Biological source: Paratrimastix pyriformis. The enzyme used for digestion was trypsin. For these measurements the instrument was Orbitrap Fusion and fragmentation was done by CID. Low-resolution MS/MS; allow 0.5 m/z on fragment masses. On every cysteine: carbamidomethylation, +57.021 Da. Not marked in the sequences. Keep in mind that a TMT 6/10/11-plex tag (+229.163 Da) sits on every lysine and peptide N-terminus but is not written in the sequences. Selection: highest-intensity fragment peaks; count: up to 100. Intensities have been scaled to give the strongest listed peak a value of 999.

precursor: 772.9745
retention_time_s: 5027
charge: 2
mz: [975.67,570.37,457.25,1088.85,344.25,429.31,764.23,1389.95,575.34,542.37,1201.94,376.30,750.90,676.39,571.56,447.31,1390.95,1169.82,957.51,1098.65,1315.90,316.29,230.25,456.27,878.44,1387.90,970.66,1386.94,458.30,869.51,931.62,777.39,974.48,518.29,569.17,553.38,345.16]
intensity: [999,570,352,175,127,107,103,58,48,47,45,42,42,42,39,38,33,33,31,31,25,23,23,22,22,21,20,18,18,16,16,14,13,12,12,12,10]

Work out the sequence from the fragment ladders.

Neutral precursor mass: 1543.934 Da, from m/z 772.9745 at charge 2+.

Here is the y series, read from the C-terminus and starting from water plus a proton (19.018):
y1 376.30: +357.28 = K(+229.16)
y2 447.31: +71.01 = A
y3 518.29: +70.98 = A
y4 575.34: +57.05 = G
y5 676.39: +101.05 = T
y7 878.44: +202.05 = a gap that fits A + M, or D + S, or T + T (order open)
y8 975.67: +97.23 = P
y9 1088.85: +113.18 = L/I
y10 1201.94: +113.09 = L/I
From the last y ion up to MH+: 343.00 = N with the terminal +229.16

From the N-terminus, the b series, with one proton (1.007) as its origin:
b1 344.25: +343.24 = N with the terminal +229.16
b2 457.25: +113.00 = L/I
b3 570.37: +113.12 = L/I
b? 869.51: +299.14 = a gap that fits L/I + W (order open)
b? 970.66: +101.15 = T
b? 1098.65: +127.99 = a gap that fits Q, or A + G (order open)
b? 1169.82: +71.17 = A
Spacing between the final b ion and MH+ minus water: 357.11 = K(+229.16)

Sequence with mass gaps: NLLP[202.05]TGAAK. L is written for L/I.

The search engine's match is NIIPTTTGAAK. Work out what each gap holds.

202.05 Da is TT, whose residues add up to 202.095.
The peptide's calculated mass is 1543.934 Da.

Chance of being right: 99%
Annotated peaks: a1 (316.29), b1 (344.25), y1 (376.30), a2 or y2-H2O (429.31), y2 (447.31), b2 (457.25), b2 isotope (458.30), y3 (518.29), a3 (542.37), b3-NH3 (553.38), b3 (570.37), b3 isotope (571.56), y4 (575.34), y5 (676.39), p-H2O^2+ (764.23), b6 (869.51), y7 (878.44), y8-H2O (957.51), b7 (970.66), y8 (975.67), y9 (1088.85), b9 (1098.65), b10 (1169.82), y10 (1201.94)